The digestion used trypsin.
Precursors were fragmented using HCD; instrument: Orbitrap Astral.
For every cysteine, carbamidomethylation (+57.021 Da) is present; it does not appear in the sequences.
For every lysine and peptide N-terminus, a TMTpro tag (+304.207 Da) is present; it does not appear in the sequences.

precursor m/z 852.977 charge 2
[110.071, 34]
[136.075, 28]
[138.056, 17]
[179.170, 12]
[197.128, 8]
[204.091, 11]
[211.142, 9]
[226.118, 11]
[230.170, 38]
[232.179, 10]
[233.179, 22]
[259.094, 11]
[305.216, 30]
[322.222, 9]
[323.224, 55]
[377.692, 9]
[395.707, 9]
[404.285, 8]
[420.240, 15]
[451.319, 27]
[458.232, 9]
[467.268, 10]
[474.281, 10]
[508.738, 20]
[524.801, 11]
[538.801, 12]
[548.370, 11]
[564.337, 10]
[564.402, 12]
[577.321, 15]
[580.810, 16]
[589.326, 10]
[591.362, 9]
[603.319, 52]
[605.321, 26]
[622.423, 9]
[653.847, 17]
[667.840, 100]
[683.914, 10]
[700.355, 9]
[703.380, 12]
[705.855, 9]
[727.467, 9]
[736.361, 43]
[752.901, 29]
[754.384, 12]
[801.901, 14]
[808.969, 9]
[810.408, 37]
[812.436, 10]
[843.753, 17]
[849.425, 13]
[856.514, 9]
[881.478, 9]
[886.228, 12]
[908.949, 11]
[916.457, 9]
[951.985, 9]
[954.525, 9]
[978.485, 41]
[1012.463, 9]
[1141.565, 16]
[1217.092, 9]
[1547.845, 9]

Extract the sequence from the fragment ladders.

The 2+ precursor at m/z 852.977 corresponds to a neutral mass of 1703.939 Da.

y-ion ladder, read starting at the C-terminus, from H2O plus a proton (19.018):
y1 451.319: +432.301 = K(+304.21)
y2 564.402: +113.083 = L/I
y3 727.467: +163.065 = Y
y4 856.514: +129.047 = E
Step from the final y ion to the whole peptide (MH+): 848.43 = a gap, left open

b ladder, read from the N-terminal end, beginning with a proton (1.007):
b1 420.240: +419.233 = D with the terminal +304.21
b3 605.321: +185.081 = a gap consistent with A + N, or G + Q
b4 736.361: +131.040 = M
b6 978.485: +242.124 = a gap consistent with E + L/I
Remaining mass between the last b ion and MH+ - H2O: 708.45 = a gap, left open

The complement of y 856.514 lies 113.08 from b 736.361: L/I

Reading, N- to C-terminus: D<185.081>MLEYLK (unresolved stretches are given as masses). L = Leu or Ile.

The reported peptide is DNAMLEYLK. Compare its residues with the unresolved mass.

The gap of 185.081 is NA, calculated 185.080.
Peptide mass: 1703.941 Da (calculated).

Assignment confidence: 99%
Annotation: 136.08 -> immonium Y, 305.22 -> intact tag, 420.24 -> b1, 451.32 -> y1, 564.40 -> y2, 577.32 -> a3, 605.32 -> b3, 727.47 -> y3, 736.36 -> b4, 856.51 -> y4, 978.49 -> b6